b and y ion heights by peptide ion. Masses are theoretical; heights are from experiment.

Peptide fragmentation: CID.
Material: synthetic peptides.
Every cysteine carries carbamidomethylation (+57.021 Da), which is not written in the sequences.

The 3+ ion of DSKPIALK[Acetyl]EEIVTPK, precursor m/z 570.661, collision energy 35
    244.166, 0.130 [y2]
    331.161, 0.040 [b3]
    345.213, 0.690 [y3]
    363.213, 0.020 [b7++]
    408.229, 0.030 [y7++]
    444.282, 0.130 [y4]
    448.266, 0.260 [b8++]
    493.282, 0.090 [y8++]
    512.787, 0.120 [b9++]
    541.298, 0.070 [b5]
    549.824, 0.130 [y9++]
    557.366, 0.080 [y5]
    577.309, 0.020 [b10++]
    585.342, 0.020 [y10++]
    612.335, 0.120 [b6]
    633.851, 0.220 [b11++]
    683.385, 1.000 [b12++]
    686.408, 0.110 [y6]
    690.411, 0.020 [y12++]
    725.419, 0.130 [b7]
    733.909, 0.370 [b13++]
    754.458, 0.050 [y13++]
    782.435, 0.020 [b14++]
    815.451, 0.280 [y7]
    895.525, 0.040 [b8]
    985.556, 0.030 [y8]
    1024.567, 0.010 [b9]

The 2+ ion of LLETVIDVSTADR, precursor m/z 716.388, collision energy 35
    227.175, 0.020 [b2]
    290.146, 0.020 [y2]
    356.218, 0.040 [b3]
    361.183, 0.030 [y3]
    457.266, 0.040 [b4]
    462.231, 0.150 [y4]
    538.783, 0.300 [y10++]
    549.263, 0.290 [y5]
    556.334, 0.280 [b5]
    603.304, 0.040 [y11++]
    648.331, 0.090 [y6]
    659.846, 0.060 [y12++]
    669.418, 0.120 [b6]
    763.358, 0.280 [y7]
    784.445, 0.060 [b7]
    876.442, 1.000 [y8]
    883.513, 0.160 [b8]
    970.546, 0.070 [b9]
    975.511, 0.110 [y9]
    1076.558, 0.100 [y10]
    1142.630, 0.010 [b11]
    1205.601, 0.090 [y11]

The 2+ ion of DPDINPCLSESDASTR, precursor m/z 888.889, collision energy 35
    328.114, 0.130 [b3]
    363.199, 0.020 [y3]
    434.236, 0.040 [y4]
    441.198, 0.110 [b4]
    549.263, 0.020 [y5]
    555.241, 0.270 [b5]
    611.772, 0.070 [y11++]
    636.295, 0.060 [y6]
    652.294, 0.010 [b6]
    668.794, 0.070 [y12++]
    725.336, 0.010 [y13++]
    765.337, 0.060 [y7]
    782.849, 0.030 [y14++]
    812.324, 0.020 [b7]
    831.375, 0.090 [y15++]
    852.369, 0.200 [y8]
    925.408, 0.100 [b8]
    965.453, 0.050 [y9]
    1012.440, 0.030 [b9]
    1125.484, 0.040 [y10]
    1141.483, 0.030 [b10]
    1222.537, 1.000 [y11]
    1228.515, 0.020 [b11]
    1336.580, 0.580 [y12]
    1343.542, 0.040 [b12]
    1414.579, 0.020 [b13]
    1449.664, 0.020 [y13]

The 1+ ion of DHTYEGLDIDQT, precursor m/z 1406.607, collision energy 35
    517.204, 0.020 [b4]
    646.247, 0.170 [b5]
    703.268, 0.110 [b6]
    761.368, 0.060 [y7]
    816.352, 0.400 [b7]
    890.410, 0.070 [y8]
    931.379, 0.780 [b8]
    1044.463, 0.880 [b9]
    1053.474, 0.160 [y9]
    1154.521, 0.100 [y10]
    1159.490, 1.000 [b10]
    1287.549, 0.980 [b11]
    1291.580, 0.270 [y11]

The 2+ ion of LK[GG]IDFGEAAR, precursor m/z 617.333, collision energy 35
    246.156, 0.020 [y2]
    317.193, 0.060 [y3]
    356.229, 0.230 [b2]
    366.208, 0.030 [b5++]
    446.236, 0.020 [y4]
    469.313, 0.190 [b3]
    503.257, 0.180 [y5]
    560.791, 0.260 [y9++]
    584.340, 0.090 [b4]
    650.326, 0.280 [y6]
    731.409, 0.060 [b5]
    765.353, 0.460 [y7]
    788.430, 0.010 [b6]
    878.437, 1.000 [y8]
    917.473, 0.040 [b7]
    988.510, 0.010 [b8]
    1059.547, 0.020 [b9]

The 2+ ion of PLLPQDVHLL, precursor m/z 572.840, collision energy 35
    211.144, 0.310 [b2]
    245.186, 0.030 [y2]
    324.228, 0.340 [b3]
    382.245, 0.070 [y3]
    411.229, 0.040 [y7++]
    450.751, 0.230 [b8++]
    467.771, 0.130 [y8++]
    481.313, 0.190 [y4]
    507.293, 0.350 [b9++]
    549.340, 0.050 [b5]
    596.340, 0.020 [y5]
    664.366, 0.160 [b6]
    724.399, 0.010 [y6]
    763.435, 0.050 [b7]
    821.452, 1.000 [y7]
    900.494, 0.060 [b8]
    934.536, 0.250 [y8]
    1013.578, 0.010 [b9]
    1047.620, 0.010 [y9]

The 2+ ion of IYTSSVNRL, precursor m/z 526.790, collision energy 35
    277.155, 0.350 [b2]
    288.203, 0.020 [y2]
    378.202, 0.160 [b3]
    388.717, 0.040 [y7++]
    402.246, 0.170 [y3]
    461.243, 0.280 [b8++]
    465.234, 0.020 [b4]
    470.248, 0.060 [y8++]
    501.314, 0.160 [y4]
    552.266, 0.040 [b5]
    588.346, 0.160 [y5]
    651.335, 0.040 [b6]
    675.378, 0.260 [y6]
    776.426, 1.000 [y7]
    921.479, 0.030 [b8]
    939.489, 0.050 [y8]

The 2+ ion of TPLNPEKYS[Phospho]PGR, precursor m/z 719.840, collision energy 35
    232.140, 0.020 [y2]
    312.192, 0.160 [b3]
    329.193, 0.900 [y3]
    390.716, 0.020 [b7++]
    394.179, 0.010 [y6++]
    426.235, 0.490 [b4]
    458.700, 0.140 [y7++]
    472.248, 0.030 [b8++]
    496.192, 0.140 [y4]
    507.226, 0.160 [y8++]
    523.287, 0.010 [b5]
    555.747, 0.200 [b9++]
    564.248, 0.270 [y9++]
    604.273, 0.110 [b10++]
    620.790, 0.720 [y10++]
    632.784, 0.050 [b11++]
    652.330, 0.210 [b6]
    659.255, 0.180 [y5]
    669.316, 0.150 [y11++]
    780.425, 0.160 [b7]
    787.350, 0.140 [y6]
    916.392, 0.240 [y7]
    943.488, 0.130 [b8]
    1013.445, 1.000 [y8]
    1110.487, 0.100 [b9]
    1127.488, 0.190 [y9]
    1240.572, 0.050 [y10]
    1264.561, 0.030 [b11]